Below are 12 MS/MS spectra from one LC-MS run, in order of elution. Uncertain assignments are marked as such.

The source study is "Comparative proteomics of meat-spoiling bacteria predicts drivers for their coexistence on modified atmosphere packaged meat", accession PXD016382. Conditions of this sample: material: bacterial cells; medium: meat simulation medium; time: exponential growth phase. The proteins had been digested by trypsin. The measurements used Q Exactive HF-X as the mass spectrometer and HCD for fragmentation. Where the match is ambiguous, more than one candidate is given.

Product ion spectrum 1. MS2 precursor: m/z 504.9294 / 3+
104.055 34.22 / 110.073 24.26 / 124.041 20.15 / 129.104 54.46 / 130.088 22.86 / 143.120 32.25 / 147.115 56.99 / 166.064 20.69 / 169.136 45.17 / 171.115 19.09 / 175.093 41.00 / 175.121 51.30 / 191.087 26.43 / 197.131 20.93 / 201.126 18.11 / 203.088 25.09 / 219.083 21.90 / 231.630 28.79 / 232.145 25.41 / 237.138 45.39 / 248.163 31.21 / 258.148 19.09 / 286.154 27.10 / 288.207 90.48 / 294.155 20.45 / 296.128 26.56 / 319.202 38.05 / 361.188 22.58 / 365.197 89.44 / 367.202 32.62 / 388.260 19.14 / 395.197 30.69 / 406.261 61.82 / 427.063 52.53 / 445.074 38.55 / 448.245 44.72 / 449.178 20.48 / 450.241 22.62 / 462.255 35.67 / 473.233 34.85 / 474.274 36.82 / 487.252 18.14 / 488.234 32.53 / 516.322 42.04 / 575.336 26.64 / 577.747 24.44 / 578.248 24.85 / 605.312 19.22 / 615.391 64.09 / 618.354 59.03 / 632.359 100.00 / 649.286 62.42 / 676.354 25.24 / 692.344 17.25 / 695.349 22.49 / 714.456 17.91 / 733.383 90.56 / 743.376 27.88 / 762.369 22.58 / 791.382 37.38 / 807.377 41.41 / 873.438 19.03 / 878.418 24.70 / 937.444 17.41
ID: VHGAPLGM(+15.99)DGIEATK selected as M+1 (99%)
Theoretical neutral mass: 1510.7450 Da | Order not fixed by the main ion series: V1-H2, G3-A4, G10-I11
Annotation: y1 147.115, y2 248.163, y3 319.202, y4 448.245, y6 618.354, y7 733.383, y9 937.444, b2 237.138, b4 365.197, b5 462.255, b5++ 231.630, b6 575.336, b7 632.359, y1-H2O 129.104, y1-NH3 130.088, y9-CH4SO 873.438, immonium M 104.055, immonium H 110.073

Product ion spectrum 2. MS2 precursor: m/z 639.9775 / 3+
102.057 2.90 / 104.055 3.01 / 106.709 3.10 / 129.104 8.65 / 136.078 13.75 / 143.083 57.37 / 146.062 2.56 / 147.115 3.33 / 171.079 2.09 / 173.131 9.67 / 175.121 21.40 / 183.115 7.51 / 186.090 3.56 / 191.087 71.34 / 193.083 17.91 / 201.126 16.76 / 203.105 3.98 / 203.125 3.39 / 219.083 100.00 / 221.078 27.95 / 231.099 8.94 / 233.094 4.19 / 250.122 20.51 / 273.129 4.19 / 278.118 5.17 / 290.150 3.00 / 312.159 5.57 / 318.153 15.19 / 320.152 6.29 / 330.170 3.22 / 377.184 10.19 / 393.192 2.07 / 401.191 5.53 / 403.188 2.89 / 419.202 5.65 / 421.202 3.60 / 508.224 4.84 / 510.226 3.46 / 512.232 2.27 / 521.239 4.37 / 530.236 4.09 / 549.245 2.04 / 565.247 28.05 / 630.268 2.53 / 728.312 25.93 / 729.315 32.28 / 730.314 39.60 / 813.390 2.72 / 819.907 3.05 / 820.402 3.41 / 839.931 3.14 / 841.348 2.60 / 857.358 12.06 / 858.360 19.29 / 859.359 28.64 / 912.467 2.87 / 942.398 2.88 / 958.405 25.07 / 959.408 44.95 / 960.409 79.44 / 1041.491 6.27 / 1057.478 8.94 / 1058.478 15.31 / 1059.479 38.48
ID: NYGQAQNVEVEFDM(+15.99)KK selected as M+2 (60%)
Annotation: y1 147.115, y6 813.390, y7 912.467, y8 1041.491, y14++ 819.907, b2 278.118, y1-H2O 129.104, a2 250.122, immonium E 102.057, immonium M 104.055, immonium Y 136.078, y14++ 13C 820.402

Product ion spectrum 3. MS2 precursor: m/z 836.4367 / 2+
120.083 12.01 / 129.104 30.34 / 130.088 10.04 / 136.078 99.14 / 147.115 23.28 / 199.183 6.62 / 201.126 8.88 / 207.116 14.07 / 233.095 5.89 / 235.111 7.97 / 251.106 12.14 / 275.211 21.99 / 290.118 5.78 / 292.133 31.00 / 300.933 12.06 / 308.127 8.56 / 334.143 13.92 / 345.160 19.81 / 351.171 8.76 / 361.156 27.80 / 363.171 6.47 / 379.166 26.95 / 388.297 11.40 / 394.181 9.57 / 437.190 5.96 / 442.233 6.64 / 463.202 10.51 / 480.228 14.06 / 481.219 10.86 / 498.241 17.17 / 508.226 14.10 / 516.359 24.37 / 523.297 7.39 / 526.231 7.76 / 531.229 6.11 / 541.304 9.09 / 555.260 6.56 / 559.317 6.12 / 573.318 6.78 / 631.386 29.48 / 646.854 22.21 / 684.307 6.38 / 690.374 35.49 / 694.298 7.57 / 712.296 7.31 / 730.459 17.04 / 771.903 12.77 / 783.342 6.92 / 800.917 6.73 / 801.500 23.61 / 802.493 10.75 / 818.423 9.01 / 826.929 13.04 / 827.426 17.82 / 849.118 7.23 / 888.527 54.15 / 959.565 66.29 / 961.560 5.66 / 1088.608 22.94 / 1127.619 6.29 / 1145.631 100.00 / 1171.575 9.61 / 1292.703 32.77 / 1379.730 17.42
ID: AGYSFGEASAVDQLKK selected as M+1 (99%)
Theoretical neutral mass: 1669.8312 Da | Order not fixed by the main ion series: A1-G2
Annotation: y1 147.115, y2 275.211, y3 388.297, y4 516.359, y5 631.386, y6 730.459, y7 801.500, y8 888.527, y9 959.565, y10 1088.608, y11 1145.631, y11++ 573.318, y12 1292.703, y12++ 646.854, y13 1379.730, y13++ 690.374, y14++ 771.903, b3 292.133, b4 379.166, b5 526.231, b7 712.296, b8 783.342, y1-H2O 129.104, y1-NH3 130.088, y11-H2O 1127.619, b4-H2O 361.156, b5-H2O 508.226, b7-H2O 694.298, a4 351.171, a5 498.241, a7 684.307, parent-H2O++ 826.929, parent-NH3++ 827.426, int. SF-CO 207.116, int. YS-H2O 233.095, int. SF 235.111, int. YS 251.106, int. GYS-H2O 290.118, int. GYS 308.127, int. FGE 334.143, immonium F 120.083, immonium Y 136.078

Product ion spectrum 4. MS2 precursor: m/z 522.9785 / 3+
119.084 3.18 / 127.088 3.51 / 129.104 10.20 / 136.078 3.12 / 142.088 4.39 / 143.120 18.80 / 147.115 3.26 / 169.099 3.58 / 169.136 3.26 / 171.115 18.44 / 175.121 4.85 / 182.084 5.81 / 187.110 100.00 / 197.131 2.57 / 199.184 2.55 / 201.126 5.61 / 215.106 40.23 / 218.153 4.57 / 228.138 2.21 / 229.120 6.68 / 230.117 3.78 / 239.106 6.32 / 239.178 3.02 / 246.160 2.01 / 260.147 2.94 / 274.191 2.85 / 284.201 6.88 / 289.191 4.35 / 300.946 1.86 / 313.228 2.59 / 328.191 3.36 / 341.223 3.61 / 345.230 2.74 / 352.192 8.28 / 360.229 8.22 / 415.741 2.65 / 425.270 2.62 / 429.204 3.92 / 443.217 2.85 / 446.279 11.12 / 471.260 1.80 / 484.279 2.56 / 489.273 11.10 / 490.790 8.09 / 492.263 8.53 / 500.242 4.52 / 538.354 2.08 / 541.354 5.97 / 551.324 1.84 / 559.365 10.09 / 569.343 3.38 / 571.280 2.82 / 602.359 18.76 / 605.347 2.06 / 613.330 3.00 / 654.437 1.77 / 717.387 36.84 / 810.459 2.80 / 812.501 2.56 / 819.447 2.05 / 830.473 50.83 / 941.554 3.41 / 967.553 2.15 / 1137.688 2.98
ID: no reliable match

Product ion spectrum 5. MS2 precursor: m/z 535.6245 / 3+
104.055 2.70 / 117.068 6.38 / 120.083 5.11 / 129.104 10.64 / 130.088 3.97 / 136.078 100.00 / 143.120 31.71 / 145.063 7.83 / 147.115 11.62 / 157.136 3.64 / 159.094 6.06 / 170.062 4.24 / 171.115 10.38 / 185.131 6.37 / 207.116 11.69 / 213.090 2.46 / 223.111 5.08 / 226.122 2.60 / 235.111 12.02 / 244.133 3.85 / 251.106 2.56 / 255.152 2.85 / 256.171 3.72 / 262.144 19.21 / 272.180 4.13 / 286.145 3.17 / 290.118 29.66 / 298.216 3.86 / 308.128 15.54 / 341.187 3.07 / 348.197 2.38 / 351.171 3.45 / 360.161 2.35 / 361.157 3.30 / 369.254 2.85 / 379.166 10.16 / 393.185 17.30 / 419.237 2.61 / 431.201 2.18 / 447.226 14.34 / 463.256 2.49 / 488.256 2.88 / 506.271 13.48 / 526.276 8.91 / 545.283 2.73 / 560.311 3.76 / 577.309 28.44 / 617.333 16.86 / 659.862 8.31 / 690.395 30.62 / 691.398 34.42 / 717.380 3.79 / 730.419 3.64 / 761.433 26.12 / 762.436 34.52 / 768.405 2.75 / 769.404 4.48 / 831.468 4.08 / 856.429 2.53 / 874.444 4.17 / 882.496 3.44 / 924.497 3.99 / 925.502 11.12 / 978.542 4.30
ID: GIDPDKFTIGIGQDK selected as M+1 (99%)
Theoretical neutral mass: 1602.8253 Da | Order not fixed by the main ion series: G1-I2, P4-K6, G12-Q13
Annotation: y1 147.115, y2 262.144, y4 447.226, y5 560.311, y6 617.333, y7 730.419, y8 831.468, y9 978.542, y12++ 659.862, y13++ 717.380, b2 171.115, b3 286.145, b8 874.444, y1-H2O 129.104, y1-NH3 130.088, y2-H2O 244.133, b8-H2O 856.429, a2 143.120, int. PDK 341.187, int. FTIG 419.237, int. PDKF 488.256, immonium F 120.083

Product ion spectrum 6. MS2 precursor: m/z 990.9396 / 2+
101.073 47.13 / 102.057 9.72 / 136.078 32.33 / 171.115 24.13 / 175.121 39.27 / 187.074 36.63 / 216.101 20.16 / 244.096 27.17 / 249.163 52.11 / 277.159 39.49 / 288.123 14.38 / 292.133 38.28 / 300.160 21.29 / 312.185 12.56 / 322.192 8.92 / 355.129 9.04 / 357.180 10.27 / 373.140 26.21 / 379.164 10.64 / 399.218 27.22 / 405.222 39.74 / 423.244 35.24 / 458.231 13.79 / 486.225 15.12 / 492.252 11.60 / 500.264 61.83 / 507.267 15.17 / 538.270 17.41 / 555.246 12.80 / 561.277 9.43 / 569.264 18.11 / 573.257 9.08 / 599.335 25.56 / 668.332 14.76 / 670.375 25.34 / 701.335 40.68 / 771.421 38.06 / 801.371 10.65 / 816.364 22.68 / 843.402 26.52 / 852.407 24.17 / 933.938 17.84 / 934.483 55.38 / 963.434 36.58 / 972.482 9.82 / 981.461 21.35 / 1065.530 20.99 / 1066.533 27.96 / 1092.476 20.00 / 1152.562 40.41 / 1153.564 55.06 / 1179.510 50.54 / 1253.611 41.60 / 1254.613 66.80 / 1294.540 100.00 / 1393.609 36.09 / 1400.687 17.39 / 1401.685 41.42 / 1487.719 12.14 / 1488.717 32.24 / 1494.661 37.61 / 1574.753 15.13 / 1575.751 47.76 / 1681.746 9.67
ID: IGEGETVDSEFDYDTFR selected as M+1 (99%)
Theoretical neutral mass: 1978.8432 Da | Order not fixed by the main ion series: I1-G2
Annotation: y1 175.121, y2 322.192, y3 423.244, y4 538.270, y5 701.335, y6 816.364, y7 963.434, y8 1092.476, y9 1179.510, y10 1294.540, y11 1393.609, y12 1494.661, b2 171.115, b3 300.160, b4 357.180, b5 486.225, b8 801.371, b6-H2O 569.264, b7-H2O 668.332, a5 458.231, int. GEG 244.096, int. GET 288.123, int. GEGE 373.140, immonium E 102.057, immonium Y 136.078

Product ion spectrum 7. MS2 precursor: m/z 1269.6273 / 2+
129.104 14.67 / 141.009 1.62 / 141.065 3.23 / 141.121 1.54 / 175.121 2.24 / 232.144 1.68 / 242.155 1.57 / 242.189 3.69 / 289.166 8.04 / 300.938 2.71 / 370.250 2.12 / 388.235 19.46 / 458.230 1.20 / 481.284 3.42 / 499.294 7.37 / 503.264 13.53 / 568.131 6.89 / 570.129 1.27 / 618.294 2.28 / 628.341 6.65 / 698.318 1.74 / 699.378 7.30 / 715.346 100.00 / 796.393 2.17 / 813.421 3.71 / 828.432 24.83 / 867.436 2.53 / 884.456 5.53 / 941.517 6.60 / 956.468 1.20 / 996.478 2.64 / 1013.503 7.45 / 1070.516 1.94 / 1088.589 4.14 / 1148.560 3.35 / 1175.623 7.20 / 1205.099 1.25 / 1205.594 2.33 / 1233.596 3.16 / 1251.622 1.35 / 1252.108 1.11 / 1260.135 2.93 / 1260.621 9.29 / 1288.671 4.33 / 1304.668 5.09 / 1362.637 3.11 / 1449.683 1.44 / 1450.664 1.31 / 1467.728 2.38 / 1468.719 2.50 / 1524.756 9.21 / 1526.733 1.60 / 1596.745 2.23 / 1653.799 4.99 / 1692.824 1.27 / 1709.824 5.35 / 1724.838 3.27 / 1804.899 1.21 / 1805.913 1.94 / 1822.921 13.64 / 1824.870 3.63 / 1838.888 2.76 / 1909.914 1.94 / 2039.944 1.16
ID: GALKEEANAEGYESFIIPDDVGGR selected as M+1 (99%)
Theoretical neutral mass: 2536.2082 Da | Order not fixed by the main ion series: G1-A2
Annotation: y1 175.121, y2 232.144, y3 289.166, y4 388.235, y5 503.264, y6 618.294, y7 715.346, y8 828.432, y9 941.517, y10 1088.589, y11 1175.623, y12 1304.668, y13 1467.728, y14 1524.756, y15 1653.799, y16 1724.838, y17 1838.888, y18 1909.914, y21++ 1148.560, y22++ 1205.099, b3 242.155, b4 370.250, b5 499.294, b6 628.341, b7 699.378, b8 813.421, b9 884.456, b10 1013.503, b12 1233.596, b13 1362.637, b14 1449.683, b15 1596.745, b16 1709.824, b17 1822.921, y7-NH3 698.318, b5-H2O 481.284, b8-NH3 796.393, b9-NH3 867.436, b10-NH3 996.478, b17-H2O 1804.899, a12 1205.594, parent-H2O++ 1260.135, parent-NH3++ 1260.621, int. LK 242.189, int. KEEA 458.230, b17-H2O 13C 1805.913

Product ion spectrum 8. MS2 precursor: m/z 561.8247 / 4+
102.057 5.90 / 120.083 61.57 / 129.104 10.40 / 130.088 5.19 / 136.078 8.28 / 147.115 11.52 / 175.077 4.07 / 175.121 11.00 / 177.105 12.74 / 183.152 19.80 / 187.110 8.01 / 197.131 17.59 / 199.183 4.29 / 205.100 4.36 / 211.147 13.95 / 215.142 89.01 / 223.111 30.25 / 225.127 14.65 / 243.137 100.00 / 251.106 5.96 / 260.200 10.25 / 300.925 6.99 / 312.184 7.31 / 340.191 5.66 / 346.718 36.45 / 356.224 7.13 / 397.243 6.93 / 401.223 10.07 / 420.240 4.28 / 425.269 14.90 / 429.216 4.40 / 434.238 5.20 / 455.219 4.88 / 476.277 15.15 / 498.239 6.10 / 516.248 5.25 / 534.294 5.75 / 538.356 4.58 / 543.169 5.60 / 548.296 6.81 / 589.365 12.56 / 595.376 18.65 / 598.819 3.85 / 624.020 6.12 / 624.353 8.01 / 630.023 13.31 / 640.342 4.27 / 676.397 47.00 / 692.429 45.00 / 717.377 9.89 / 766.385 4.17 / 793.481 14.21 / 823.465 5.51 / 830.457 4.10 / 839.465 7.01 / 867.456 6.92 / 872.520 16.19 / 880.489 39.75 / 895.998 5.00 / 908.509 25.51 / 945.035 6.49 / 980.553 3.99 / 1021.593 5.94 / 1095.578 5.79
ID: IEIPLEDGKNLIDTPGIIHR selected as M+1 (99%)
Theoretical neutral mass: 2242.2321 Da | Order not fixed by the main ion series: I1-E2, E6-G8, K9-L11
Annotation: y1 175.121, y2 312.184, y3 425.269, y4 538.356, y5 595.376, y6 692.429, y6++ 346.718, y7 793.481, y7++ 397.243, y8 908.509, y9 1021.593, y15++ 839.465, y16++ 895.998, y17+++ 630.023, b2 243.137, b3 356.224, b8 867.456, y15-H2O++ 830.457, b2-H2O 225.127, a2 215.142, int. IP-CO 183.152, int. IP 211.147, int. EIP 340.191, int. PLED 455.219, int. PLEDGK 640.342, immonium E 102.057

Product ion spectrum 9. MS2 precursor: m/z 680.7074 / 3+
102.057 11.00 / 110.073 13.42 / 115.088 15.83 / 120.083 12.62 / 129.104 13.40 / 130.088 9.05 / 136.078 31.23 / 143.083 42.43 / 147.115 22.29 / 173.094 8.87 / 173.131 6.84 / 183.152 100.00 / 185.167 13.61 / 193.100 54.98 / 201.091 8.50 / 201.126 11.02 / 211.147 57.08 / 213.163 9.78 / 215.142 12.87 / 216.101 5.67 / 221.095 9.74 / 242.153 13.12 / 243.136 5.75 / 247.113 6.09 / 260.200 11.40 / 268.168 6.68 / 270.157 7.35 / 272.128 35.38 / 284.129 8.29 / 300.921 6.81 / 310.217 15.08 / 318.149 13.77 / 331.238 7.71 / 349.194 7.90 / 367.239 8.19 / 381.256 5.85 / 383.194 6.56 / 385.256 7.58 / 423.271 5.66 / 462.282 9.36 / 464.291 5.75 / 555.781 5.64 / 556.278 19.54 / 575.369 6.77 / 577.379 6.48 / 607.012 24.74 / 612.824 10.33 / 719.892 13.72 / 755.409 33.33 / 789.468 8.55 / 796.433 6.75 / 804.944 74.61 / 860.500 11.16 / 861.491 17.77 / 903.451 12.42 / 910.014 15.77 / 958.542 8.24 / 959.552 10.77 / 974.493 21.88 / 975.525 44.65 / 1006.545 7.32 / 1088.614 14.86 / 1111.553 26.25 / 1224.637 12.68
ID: GYPIVATIIHANAEEEALK selected as M+1 (99%)
Theoretical neutral mass: 2038.0735 Da | Order not fixed by the main ion series: G1-Y2, T7-I8, N12-E16
Annotation: y1 147.115, y2 260.200, y3 331.238, y8 903.451, y9 974.493, y10 1111.553, y10++ 556.278, y11 1224.637, y11++ 612.824, y13++ 719.892, y14++ 755.409, y15++ 804.944, y16++ 861.491, y17++ 910.014, y17+++ 607.012, b2 221.095, b3 318.149, y1-H2O 129.104, y1-NH3 130.088, y15-NH3++ 796.433, a2 193.100, int. AT 173.094, int. PI-CO 183.152, int. IV-CO 185.167, int. AE 201.091, int. PI 211.147, int. IV 213.163, int. TI 215.142, int. PIV 310.217, int. PIVA 381.256, immonium E 102.057, immonium H 110.073, immonium Y 136.078

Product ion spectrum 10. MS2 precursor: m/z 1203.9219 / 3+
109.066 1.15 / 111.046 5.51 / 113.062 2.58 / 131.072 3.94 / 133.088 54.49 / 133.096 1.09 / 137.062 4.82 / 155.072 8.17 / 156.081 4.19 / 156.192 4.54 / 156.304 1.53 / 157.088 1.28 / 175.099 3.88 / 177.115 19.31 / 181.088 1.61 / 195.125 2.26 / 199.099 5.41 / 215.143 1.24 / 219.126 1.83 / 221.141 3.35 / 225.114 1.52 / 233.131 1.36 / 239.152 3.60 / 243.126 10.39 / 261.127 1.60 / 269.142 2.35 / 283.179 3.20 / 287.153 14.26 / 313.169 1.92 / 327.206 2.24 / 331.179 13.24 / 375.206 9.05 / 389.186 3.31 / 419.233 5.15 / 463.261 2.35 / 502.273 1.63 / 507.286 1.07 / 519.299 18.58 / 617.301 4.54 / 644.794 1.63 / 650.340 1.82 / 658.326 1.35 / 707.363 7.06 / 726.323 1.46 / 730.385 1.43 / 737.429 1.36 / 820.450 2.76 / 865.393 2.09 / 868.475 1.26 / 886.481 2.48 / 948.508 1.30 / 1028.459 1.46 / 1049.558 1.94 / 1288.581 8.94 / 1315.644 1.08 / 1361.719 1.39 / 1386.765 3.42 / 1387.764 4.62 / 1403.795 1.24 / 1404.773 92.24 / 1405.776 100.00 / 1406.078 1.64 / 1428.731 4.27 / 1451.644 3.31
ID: KQLTELC(+57.02)EANQIPYQLDIYPYYGSDASAAMR selected as M+1 (55%)
Annotation: y9 865.393, y10 1028.459, y12 1288.581, y12++ 644.794, y13 1451.644, y13++ 726.323, b11 1315.644, b11++ 658.326, b12 1428.731, b2-H2O 239.152, b3-NH3++ 177.115

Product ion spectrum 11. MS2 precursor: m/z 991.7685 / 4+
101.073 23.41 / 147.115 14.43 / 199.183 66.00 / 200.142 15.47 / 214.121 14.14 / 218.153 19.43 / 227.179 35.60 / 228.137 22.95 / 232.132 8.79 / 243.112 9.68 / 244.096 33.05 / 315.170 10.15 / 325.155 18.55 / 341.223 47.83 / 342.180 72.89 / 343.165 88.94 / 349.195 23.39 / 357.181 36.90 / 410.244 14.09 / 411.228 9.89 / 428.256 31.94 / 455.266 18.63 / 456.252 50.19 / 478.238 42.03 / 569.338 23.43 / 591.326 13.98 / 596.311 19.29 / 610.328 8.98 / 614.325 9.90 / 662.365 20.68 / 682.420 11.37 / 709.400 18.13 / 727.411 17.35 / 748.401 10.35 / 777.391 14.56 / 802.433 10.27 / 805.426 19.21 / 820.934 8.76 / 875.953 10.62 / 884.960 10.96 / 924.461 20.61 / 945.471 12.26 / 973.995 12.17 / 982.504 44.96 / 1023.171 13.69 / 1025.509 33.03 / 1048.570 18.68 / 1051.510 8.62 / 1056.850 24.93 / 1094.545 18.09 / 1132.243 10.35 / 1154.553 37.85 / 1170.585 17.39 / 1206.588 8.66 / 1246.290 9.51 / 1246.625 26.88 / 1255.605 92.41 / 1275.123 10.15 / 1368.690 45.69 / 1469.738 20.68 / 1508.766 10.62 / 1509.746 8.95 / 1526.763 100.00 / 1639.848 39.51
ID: IINLDLLTYAGNIHNLDDVMDNPNHVFVQGNITNR selected as M+1 (85%)
Theoretical neutral mass: 3961.9745 Da | Order not fixed by the main ion series: Y9-I13, N15-D21, P23-V26, F27-V28, Q29-R35
Annotation: y7 802.433, y9 1048.570, y13++ 748.401, y14++ 805.426, y21++ 1206.588, y22++ 1275.123, y27+++ 1023.171, y28+++ 1056.850, y29+++ 1094.545, y30+++ 1132.243, y31+++ 1170.585, y33+++ 1246.290, b2 227.179, b3 341.223, b5 569.338, b6 682.420, a2 199.183, int. AGN 243.112, int. NLD 343.165, int. INLD 456.252, immonium Q 101.073, y33+++ 13C 1246.625

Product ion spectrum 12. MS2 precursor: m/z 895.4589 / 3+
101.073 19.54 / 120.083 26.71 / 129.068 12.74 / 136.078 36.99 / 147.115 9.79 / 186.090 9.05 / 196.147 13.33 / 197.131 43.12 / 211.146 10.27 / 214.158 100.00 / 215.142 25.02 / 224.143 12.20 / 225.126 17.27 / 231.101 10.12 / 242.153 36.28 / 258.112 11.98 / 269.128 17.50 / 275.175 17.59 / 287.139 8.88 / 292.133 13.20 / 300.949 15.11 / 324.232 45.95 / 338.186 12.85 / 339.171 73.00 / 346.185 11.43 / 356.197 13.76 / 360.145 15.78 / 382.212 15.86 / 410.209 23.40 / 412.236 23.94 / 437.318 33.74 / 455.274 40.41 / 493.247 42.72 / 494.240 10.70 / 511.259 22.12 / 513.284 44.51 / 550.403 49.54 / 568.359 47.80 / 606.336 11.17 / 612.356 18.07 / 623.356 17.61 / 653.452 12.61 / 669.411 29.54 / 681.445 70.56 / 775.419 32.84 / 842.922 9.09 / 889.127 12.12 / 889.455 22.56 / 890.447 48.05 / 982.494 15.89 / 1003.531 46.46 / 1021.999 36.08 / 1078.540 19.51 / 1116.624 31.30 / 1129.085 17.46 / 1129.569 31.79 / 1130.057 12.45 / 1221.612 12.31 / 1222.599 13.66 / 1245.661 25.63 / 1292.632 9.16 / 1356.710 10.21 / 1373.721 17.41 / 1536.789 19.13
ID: QINATITEEFYQELLDYVTHQK selected as M+1 (99%)
Theoretical neutral mass: 2682.3177 Da | Order not fixed by the main ion series: Q1-I2, A4-T5, T7-F10
Annotation: y1 147.115, y2 275.175, y3 412.236, y4 513.284, y5 612.356, y6 775.419, y7 890.447, y8 1003.531, y9 1116.624, y10 1245.661, y11 1373.721, y12 1536.789, y16++ 1021.999, y17++ 1078.540, y20++ 1221.612, b2 242.153, b3 356.197, y11-NH3 1356.710, b2-H2O 224.143, b2-NH3 225.126, b3-H2O 338.186, b3-NH3 339.171, b4-NH3 410.209, b5-NH3 511.259, b6-H2O 623.356, b9-H2O 982.494, b10-H2O 1129.569, b11-H2O 1292.632, a1 101.073, a2 214.158, parent-H2O+++ 889.127, parent-NH3+++ 889.455, int. NA 186.090, int. TI-H2O 197.131, int. TI 215.142, int. TE 231.101, int. QE 258.112, int. NAT-H2O 269.128, int. NAT 287.139, int. YQ 292.133, int. TEE 360.145, immonium F 120.083, immonium Y 136.078